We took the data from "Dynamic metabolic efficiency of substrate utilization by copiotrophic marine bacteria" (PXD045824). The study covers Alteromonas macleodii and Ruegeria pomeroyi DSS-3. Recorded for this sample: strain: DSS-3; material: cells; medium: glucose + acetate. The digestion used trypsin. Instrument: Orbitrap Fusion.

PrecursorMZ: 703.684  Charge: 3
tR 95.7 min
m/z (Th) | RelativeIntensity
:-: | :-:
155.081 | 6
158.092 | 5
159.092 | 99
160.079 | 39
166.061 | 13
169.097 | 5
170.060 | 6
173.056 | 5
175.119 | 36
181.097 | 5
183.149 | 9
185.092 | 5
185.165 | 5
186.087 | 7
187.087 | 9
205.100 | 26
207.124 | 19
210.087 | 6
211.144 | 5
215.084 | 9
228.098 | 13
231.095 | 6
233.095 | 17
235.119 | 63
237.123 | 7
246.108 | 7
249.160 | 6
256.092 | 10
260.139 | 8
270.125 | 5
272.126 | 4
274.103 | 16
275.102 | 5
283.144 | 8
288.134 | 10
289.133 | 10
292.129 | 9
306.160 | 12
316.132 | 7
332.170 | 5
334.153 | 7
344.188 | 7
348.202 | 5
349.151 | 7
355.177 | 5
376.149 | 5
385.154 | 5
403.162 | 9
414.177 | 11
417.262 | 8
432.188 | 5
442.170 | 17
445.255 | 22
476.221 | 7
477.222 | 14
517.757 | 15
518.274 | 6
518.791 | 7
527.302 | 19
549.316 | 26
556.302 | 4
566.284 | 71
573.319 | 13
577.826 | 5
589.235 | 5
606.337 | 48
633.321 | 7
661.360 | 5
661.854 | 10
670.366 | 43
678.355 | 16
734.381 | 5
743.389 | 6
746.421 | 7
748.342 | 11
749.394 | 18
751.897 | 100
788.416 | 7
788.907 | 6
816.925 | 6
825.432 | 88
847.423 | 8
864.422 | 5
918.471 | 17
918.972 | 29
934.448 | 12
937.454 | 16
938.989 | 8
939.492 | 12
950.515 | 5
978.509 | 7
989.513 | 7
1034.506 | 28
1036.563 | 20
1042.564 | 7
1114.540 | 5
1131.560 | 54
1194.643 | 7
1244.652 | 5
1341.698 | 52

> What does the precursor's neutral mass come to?
With 1.00728 as the proton mass, (m/z − 1.00728) × 3 = 2108.030 Da.

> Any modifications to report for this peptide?
No modification to report.

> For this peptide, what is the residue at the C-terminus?
It is arginine (R).

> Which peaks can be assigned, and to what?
[(158.092, "y_1-NH3"), (159.092, "imm W"), (173.056, "b_2"), (175.119, "y_1"), (246.108, "a_3"), (256.092, "b_3-H2O"), (274.103, "b_3"), (349.151, "int YQG"), (442.170, "b_4-H2O"), (518.791, "y_9-NH3++"), (527.302, "y_9++"), (573.319, "y_5"), (577.826, "y_10++"), (589.235, "b_5-H2O"), (606.337, "y_11++"), (661.360, "y_12-H2O++"), (661.854, "y_12-NH3++"), (670.366, "y_12++"), (743.389, "y_13-NH3++"), (751.897, "y_13++"), (816.925, "y_14-NH3++"), (825.432, "y_14++"), (918.471, "y_15++"), (918.972, "y_15++ iso1"), (1036.563, "y_9-NH3"), (1194.643, "y_11-NH3")]

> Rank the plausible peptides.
{"DGTWFYQGTPINRPAMVR": "almost certain"}
Likely co-fragmented peptide: MTTSIPHPLPPGMAEGFVAR (3+), giving b_2 233.095, y_5 549.316, y_6 678.355, y_7 749.394, y_9 937.454, b_9 978.509, y_10 1034.506, y_11 1131.560, y_12 1244.652, y_13 1341.698